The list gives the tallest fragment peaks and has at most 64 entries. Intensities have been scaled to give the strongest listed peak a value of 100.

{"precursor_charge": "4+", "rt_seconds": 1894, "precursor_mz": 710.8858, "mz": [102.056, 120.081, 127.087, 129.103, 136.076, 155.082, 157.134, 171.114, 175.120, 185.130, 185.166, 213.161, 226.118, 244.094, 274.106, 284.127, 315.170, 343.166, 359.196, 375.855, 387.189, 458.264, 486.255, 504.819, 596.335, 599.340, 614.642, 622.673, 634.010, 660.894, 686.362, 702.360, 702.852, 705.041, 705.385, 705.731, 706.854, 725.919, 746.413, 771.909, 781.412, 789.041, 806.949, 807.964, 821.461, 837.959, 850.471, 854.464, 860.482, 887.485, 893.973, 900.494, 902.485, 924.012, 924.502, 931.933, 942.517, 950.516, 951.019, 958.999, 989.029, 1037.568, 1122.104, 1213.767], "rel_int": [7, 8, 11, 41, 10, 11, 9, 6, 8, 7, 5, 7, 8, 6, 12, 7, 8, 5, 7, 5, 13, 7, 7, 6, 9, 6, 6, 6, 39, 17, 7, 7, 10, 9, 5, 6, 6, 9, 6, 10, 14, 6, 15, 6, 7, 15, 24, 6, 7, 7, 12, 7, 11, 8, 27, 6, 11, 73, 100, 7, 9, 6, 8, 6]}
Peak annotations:
951.019 → y17 2+ M+1
950.516 → y17 2+
634.010 → y17 3+
837.959 → y15 2+
781.412 → y14 2+
387.189 → b4
274.106 → b3
175.120 → y1
486.255 → b5
359.196 → a4
458.264 → a5
102.056 → imm E
599.340 → b6
244.094 → internal GEG
343.166 → internal GEGV
Sequences that fit:
1. GTDIVLGEGVPQLGGLHIIGTERHESR, probability 0.90
PTMs: none
Elemental formula: C122H202N38O40
Calculated monoisotopic mass: 2839.4941 Da
Precursor mass error: +7.0 ppm
Bonds covered: 8 of 26
Species: Acididesulfobacillus acetoxydans

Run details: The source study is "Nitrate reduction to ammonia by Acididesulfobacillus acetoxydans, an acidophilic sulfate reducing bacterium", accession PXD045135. The sample originates from Acididesulfobacillus acetoxydans. Digestion protease: trypsin. Data were collected with HCD fragmentation on Orbitrap Exploris 480.